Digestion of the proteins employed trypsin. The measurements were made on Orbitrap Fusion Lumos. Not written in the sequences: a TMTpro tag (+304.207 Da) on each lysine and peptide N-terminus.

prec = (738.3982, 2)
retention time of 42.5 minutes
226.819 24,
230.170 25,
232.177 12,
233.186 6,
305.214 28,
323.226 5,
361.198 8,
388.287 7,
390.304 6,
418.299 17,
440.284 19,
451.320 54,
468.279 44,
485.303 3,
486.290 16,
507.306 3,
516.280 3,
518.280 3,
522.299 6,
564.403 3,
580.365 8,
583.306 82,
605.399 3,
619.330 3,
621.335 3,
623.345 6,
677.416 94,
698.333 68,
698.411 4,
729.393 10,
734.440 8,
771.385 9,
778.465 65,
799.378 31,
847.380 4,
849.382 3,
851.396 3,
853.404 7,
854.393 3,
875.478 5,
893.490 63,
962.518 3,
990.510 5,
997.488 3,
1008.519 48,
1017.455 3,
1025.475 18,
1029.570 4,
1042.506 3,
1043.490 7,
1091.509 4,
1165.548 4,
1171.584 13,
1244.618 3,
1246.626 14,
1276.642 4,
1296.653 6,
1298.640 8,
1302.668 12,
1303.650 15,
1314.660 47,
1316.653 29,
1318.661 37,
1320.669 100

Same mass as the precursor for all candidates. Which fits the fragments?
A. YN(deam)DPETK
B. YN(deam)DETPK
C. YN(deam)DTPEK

C, peptide YN(deam)DTPEK. Per candidate, the matched b and y ions number 8 for A, 8 for B and 11 for C.

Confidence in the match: very strong
Fragment annotation: y1 at 451.32, y2 at 580.37, y3 at 677.42, y4 at 778.47, y5 at 893.49, y6 at 1008.52, b1 at 468.28, b2 at 583.31, b3 at 698.33, b4 at 799.38, b6 at 1025.48, y5-H2O at 875.48, y6-H2O at 990.51, a1 at 440.28, a4 at 771.39, a6 at 997.49, precursor-H2O 2+ at 729.39, intact tag at 305.21